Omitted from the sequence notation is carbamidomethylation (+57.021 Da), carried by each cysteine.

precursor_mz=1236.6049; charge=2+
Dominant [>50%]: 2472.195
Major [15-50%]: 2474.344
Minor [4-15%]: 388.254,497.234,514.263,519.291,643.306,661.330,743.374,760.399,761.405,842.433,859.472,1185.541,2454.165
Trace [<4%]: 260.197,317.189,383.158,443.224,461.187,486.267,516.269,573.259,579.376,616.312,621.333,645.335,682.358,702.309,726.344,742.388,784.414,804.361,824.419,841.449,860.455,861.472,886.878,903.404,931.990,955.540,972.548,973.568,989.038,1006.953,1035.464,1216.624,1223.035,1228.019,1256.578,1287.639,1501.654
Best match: TLNNAFVVIDEAQNCTYMQLK
Conf.: firm, 99%
Formula: C107H170N28O35S2 | Calculated mass: 2471.1825 Da | Matched intensity: 69% | Cleavages seen: 12 of 20 | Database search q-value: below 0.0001 | Protein: PhoH-like protein (CCNA_02727, A0A0H3C9V0) | Organism: Caulobacter vibrioides
Annotated peaks:
m/z 260.197: y2
m/z 388.254: y3
m/z 443.224: b4
m/z 486.267: a5
m/z 497.234: b5-17
m/z 514.263: b5
m/z 519.291: y4
m/z 661.330: b6
m/z 682.358: y5
m/z 742.388: b7-18
m/z 743.374: b7-17
m/z 760.399: b7
m/z 841.449: b8-18
m/z 842.433: b8-17
m/z 859.472: b8
m/z 972.548: b9
m/z 1185.541: y9
m/z 1216.624: b11
m/z 1256.578: y10
m/z 1287.639: b12
m/z 2472.195: precursor

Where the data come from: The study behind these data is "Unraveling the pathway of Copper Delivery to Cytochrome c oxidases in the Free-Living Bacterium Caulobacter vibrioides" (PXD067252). The sample was sourced from Caulobacter vibrioides NA1000. The sample: strain: NA1000; material: whole cells. Peptides were generated by digestion with trypsin. The instrument was timsTOF Pro.